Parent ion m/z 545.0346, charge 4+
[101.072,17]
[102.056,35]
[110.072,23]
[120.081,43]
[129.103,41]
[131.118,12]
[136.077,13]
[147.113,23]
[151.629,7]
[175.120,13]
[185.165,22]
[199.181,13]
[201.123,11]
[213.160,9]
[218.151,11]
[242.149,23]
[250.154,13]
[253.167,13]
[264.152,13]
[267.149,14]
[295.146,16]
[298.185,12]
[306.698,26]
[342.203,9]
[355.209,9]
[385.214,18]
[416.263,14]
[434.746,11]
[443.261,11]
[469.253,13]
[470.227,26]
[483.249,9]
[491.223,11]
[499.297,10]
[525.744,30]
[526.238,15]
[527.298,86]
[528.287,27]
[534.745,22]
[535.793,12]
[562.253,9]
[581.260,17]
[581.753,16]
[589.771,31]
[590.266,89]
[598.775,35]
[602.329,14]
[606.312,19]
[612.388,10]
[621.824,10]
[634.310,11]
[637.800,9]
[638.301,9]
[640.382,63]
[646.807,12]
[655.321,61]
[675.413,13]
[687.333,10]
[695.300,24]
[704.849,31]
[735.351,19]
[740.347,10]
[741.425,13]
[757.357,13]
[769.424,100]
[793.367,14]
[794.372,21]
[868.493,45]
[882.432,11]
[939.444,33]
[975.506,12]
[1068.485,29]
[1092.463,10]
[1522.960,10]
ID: LREQLEVLQEGFEHNHAK
Assignment confidence: high
Next best: -
Modifications: none
Elemental formula: C95H149N29O30
Theoretical neutral mass: 2176.1025 Da
Share of listed intensity explained: 72%
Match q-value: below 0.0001
Order not shown by the fragments: L1-Q4
Annotation: 101.07 is imm(Q), 102.06 is imm(E), 110.07 is imm(H), 120.08 is imm(F), 129.10 is y1-H2O, 147.11 is y1, 185.17 is int(VL-CO), 201.12 is y2-NH3, 213.16 is int(VL), 218.15 is y2, 242.15 is int(QL), 253.17 is b2-NH3, 264.15 is b4 2+, 295.15 is y5-NH3 2+, 342.20 is int(LEV), 355.21 is y3, 385.21 is b6 2+, 434.75 is b7 2+, 469.25 is y4, 470.23 is y8 2+, 499.30 is a4, 525.74 is y9-H2O 2+, 526.24 is y9-NH3 2+, 527.30 is b4, 534.75 is y9 2+, 589.77 is y10-H2O 2+, 590.27 is y10-NH3 2+, 598.78 is y10 2+, 606.31 is y5, 612.39 is a5, 640.38 is b5, 646.81 is y11-NH3 2+, 655.32 is y11 2+, 704.85 is y12 2+, 735.35 is y6, 741.43 is a6, 769.42 is b6, 868.49 is b7, 882.43 is y7, 939.44 is y8, 1068.49 is y9

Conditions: Sample species: Acididesulfobacillus acetoxydans. The sample: strain: DSM 29876; material: cells; medium: anoxic basal medium with glycerol and yeast extract; time: mid-exponential phase; treatment: nitrate as electron acceptor (20 mM nitrate). Protein cleavage by trypsin. Measured on Orbitrap Exploris 480 (HCD).